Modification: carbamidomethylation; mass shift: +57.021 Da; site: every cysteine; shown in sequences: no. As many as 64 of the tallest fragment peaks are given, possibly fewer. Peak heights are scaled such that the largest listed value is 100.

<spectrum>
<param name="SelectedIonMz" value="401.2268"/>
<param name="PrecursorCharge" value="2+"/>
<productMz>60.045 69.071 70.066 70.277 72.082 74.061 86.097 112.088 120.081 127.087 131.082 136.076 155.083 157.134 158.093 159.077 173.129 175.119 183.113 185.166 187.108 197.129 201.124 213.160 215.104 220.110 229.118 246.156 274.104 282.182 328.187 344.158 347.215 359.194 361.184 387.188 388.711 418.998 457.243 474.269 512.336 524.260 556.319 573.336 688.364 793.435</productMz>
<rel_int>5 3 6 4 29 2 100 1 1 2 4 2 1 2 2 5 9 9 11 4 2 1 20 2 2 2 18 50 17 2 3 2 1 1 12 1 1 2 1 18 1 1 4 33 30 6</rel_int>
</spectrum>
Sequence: LDVLDAR
Conf.: 99%
Other contenders: nothing close
Mods: none; Calculated monoisotopic mass: 800.4392 Da; Precursor mass error: -0.2 ppm; Matched intensity: 77%; Observed mass: 800.439 Da
Fragment assignments: 175.12 y1, 246.16 y2, 361.18 y3, 474.27 y4, 573.34 y5, 688.36 y6, 229.12 b2, 328.19 b3, 158.09 y1-NH3, 344.16 y3-NH3, 457.24 y4-NH3, 201.12 a2, 185.17 int VL-CO, 187.11 int DV-CO, 213.16 int VL, 215.10 int DV, 72.08 immonium V, 86.10 immonium L/I, 112.09 immonium R-NH3

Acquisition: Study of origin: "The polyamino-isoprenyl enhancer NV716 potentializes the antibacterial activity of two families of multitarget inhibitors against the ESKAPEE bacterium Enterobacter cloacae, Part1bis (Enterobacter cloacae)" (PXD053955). Sample: Enterobacter cloacae. Enzymatic digestion was performed using trypsin. Data were collected on Q Exactive Plus. Multiply charged fragments may be listed at their singly charged m/z, since the data were charge-deconvoluted.